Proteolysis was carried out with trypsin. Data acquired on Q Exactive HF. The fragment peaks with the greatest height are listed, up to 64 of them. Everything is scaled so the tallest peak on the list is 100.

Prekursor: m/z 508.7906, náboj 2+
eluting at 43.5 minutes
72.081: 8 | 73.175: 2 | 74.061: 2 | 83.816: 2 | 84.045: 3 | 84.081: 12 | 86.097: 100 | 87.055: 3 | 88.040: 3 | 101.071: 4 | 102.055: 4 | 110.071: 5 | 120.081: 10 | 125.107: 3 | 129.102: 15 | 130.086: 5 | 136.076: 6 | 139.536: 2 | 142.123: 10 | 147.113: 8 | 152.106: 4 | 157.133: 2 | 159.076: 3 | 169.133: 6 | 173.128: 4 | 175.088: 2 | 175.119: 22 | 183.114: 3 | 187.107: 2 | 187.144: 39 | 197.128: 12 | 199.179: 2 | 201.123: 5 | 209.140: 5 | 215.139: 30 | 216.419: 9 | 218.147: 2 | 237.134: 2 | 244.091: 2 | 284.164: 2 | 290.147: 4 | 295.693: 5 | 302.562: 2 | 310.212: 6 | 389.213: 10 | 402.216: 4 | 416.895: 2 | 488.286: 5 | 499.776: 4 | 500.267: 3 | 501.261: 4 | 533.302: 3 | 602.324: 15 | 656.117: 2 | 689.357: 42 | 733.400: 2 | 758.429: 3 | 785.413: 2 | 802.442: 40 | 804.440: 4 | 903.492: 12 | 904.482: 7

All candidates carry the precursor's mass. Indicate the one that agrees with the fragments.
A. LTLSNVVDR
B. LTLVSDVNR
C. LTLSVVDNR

Select A (LTLSNVVDR). Matched b and y ions by option: 9 for A, 5 for B and 6 for C.

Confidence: confident, 99%
Explained peaks: 72.081 immonium V; 74.061 immonium T; 86.097 immonium L/I; 87.055 immonium N; 88.040 immonium D; 173.128 int(LS-CO); 175.119 y1; 183.114 int(LS-H2O); 187.144 a2; 197.128 b2-H2O; 201.123 int(LS); 215.139 b2; 290.147 y2; 310.212 b3-H2O; 389.213 y3; 488.286 y4; 602.324 y5; 689.357 y6; 785.413 y7-NH3; 802.442 y7; 903.492 y8